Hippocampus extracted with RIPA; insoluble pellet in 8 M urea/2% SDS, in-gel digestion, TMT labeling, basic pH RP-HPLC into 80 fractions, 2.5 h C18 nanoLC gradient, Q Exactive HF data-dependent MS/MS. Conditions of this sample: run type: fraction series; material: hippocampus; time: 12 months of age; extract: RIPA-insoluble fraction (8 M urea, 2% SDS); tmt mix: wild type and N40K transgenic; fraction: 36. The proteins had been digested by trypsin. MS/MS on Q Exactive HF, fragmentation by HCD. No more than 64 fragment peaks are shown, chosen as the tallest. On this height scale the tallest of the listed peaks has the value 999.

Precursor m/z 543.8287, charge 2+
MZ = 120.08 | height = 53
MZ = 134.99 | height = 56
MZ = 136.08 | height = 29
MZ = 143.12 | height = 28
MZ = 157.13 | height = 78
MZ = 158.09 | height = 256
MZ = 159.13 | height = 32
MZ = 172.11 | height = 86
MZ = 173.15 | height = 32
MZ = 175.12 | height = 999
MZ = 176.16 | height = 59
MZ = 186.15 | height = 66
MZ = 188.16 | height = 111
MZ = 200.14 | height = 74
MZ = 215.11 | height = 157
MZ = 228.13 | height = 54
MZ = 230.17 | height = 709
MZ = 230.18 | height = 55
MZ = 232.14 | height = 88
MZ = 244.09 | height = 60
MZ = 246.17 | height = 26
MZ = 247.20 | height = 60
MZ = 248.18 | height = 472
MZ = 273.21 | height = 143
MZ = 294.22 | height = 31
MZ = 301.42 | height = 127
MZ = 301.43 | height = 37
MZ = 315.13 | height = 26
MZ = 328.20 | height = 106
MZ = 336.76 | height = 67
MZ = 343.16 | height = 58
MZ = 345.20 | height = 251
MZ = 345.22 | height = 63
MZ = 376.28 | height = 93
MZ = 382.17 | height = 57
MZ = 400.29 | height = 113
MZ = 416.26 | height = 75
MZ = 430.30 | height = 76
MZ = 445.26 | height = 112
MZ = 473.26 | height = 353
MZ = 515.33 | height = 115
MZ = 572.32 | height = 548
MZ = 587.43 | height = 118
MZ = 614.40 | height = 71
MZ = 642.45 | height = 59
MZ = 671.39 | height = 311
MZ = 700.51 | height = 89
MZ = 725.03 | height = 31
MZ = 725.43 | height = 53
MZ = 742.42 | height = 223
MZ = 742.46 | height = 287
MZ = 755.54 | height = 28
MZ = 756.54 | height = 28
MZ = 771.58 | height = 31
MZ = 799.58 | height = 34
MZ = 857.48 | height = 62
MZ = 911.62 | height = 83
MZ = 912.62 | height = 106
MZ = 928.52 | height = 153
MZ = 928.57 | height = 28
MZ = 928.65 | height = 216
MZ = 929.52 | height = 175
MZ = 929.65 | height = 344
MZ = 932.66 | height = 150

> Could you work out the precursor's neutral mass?
Multiplying (m/z − 1.00728) by 2 gives a neutral mass of 1085.643 Da.

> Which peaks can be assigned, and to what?
y1-NH3	158.09
y1	175.12
int(QV-CO)	200.14
y2-NH3	215.11
int(QV)	228.13
intact tag	230.17
y2	232.14
y3-NH3	328.20
b1	345.20
y3	345.22
y4	416.26
a2	445.26
b2	473.26
y5	515.33
b3	572.32
y6	614.40
b4	671.39
y7-NH3	725.43
b5	742.42
y7	742.46

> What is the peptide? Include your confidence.
- [TMT6plex]-DQVVALGR (prob. 99%)

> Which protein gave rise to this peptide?
Roundabout homolog 1 (Robo1, O89026), residues 320 to 327.

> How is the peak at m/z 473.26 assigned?
m/z: 473.26 | Ion: b2 | Description: the first 2 residues (DQ), charge 1+

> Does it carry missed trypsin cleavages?
Zero.

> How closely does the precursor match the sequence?
Calc. m/z 543.8271, error +3.0 ppm.